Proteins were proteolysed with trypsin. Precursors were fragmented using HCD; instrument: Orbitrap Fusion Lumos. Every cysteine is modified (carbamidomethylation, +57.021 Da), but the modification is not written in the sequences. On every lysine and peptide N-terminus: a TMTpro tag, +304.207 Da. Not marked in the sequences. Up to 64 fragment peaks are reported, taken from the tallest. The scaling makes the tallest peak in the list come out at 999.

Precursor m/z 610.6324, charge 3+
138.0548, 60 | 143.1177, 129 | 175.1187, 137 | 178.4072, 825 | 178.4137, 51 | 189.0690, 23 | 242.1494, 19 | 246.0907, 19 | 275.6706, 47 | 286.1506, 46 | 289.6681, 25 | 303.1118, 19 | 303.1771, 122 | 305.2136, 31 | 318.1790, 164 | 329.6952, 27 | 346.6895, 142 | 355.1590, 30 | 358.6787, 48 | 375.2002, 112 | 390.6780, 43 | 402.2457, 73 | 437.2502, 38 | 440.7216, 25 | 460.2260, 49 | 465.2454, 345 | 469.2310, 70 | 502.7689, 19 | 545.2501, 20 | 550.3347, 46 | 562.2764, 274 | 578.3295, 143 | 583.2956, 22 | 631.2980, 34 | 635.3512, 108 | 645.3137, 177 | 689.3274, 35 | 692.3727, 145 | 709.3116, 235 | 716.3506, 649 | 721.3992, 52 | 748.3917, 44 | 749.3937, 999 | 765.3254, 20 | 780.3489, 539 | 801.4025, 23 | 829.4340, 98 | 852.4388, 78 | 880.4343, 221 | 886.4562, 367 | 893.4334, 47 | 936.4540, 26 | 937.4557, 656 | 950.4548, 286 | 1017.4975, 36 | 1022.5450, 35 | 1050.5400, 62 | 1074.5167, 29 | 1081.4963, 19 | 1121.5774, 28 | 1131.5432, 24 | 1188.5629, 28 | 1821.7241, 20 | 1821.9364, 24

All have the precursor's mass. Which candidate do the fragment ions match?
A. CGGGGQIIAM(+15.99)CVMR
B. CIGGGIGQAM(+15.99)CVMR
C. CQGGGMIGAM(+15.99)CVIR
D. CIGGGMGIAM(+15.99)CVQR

D, sequence CIGGGMGIAM(+15.99)CVQR. Matches (b and y ions) = 2 for A, 7 for B, 3 for C and 20 for D.

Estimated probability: 0.99
Fragment assignments:
y1+: 175.1187
int(GM): 189.0690
int(GIA): 242.1494
int(GGM): 246.0907
y2-NH3+: 286.1506
int(GGGM): 303.1118
y2+: 303.1771
intact tag: 305.2136
y5++: 355.1590
y6-CH4SO++: 358.6787
y6++: 390.6780
y3+: 402.2457
a1+: 437.2502
b1+: 465.2454
y4-NH3+: 545.2501
a2+: 550.3347
y4+: 562.2764
b2+: 578.3295
b3+: 635.3512
y5-CH4SO+: 645.3137
b4+: 692.3727
y5+: 709.3116
y6-CH4SO+: 716.3506
a5+: 721.3992
b5+: 749.3937
y6+: 780.3489
y7-CH4SO+: 829.4340
a6+: 852.4388
b6+: 880.4343
y8-CH4SO+: 886.4562
y7+: 893.4334
b7+: 937.4557
y8+: 950.4548
y9-CH4SO+: 1017.4975
a8+: 1022.5450
b8+: 1050.5400
y10-CH4SO+: 1074.5167
y9+: 1081.4963
b9+: 1121.5774
y11-CH4SO+: 1131.5432
y12-CH4SO+: 1188.5629